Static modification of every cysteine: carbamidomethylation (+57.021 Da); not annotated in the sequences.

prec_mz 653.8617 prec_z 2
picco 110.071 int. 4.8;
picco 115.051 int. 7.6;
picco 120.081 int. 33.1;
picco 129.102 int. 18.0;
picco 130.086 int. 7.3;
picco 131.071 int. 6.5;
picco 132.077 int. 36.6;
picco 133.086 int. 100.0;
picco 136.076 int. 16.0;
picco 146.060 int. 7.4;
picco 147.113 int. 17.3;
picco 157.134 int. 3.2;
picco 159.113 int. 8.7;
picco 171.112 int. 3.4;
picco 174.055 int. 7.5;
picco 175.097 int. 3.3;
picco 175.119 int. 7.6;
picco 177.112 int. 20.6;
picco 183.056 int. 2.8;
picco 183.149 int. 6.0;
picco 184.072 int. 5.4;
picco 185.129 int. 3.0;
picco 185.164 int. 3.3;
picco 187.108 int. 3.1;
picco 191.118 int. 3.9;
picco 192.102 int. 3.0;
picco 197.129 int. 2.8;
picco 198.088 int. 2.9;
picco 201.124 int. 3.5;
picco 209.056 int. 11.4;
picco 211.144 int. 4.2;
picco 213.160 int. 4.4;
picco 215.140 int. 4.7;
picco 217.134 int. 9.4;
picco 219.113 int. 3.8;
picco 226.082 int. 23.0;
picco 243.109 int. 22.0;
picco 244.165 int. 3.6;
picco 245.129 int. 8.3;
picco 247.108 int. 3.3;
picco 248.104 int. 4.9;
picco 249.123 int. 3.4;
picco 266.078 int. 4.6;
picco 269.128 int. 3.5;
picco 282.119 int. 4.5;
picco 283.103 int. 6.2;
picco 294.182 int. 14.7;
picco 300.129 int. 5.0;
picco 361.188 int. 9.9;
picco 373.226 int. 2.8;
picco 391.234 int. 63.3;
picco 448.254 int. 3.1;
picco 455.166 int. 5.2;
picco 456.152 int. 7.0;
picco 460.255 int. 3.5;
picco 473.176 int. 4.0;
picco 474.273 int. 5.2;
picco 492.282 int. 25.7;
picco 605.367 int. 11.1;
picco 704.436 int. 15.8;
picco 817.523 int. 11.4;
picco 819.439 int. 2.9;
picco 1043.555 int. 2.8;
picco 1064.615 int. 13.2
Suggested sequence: NQGW(+3.99)LVITPFK (90%)
Calculated monoisotopic mass: 1305.7081 Da
Matched intensity: 52%
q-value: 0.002
Measured neutral mass: 1305.709 Da
Stretches of unproven order: N1-Q2
Labelled peaks:
- 147.113: y1
- 294.182: y2
- 391.234: y3
- 492.282: y4
- 605.367: y5
- 704.436: y6
- 817.523: y7
- 1064.615: y9
- 243.109: b2
- 300.129: b3
- 129.102: y1-H2O
- 130.086: y1-NH3
- 373.226: y3-H2O
- 474.273: y4-H2O
- 226.082: b2-NH3
- 282.119: b3-H2O
- 283.103: b3-NH3
- 473.176: b4-NH3
- 185.164: internal LV-CO
- 197.129: internal IT-H2O
- 213.160: internal LV
- 215.140: internal IT
- 217.134: internal PF-CO
- 245.129: internal PF
- 248.104: internal GW(+3.99)
- 361.188: internal GW(+3.99)L
- 460.255: internal GW(+3.99)LV
- 120.081: imm. F

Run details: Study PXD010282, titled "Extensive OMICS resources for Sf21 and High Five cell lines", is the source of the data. The study covers Spodoptera frugiperda and Trichoplusia ni. Experimental condition: strain: Sf21; material: cells; extract: tryptic peptides, high pH reversed-phase prefractionated; method: MaxQuant Andromeda peak list, HCD FTMS. Peptides were generated by digestion with trypsin. Where isotope peaks gave a fragment's charge, it was converted to its singly charged m/z.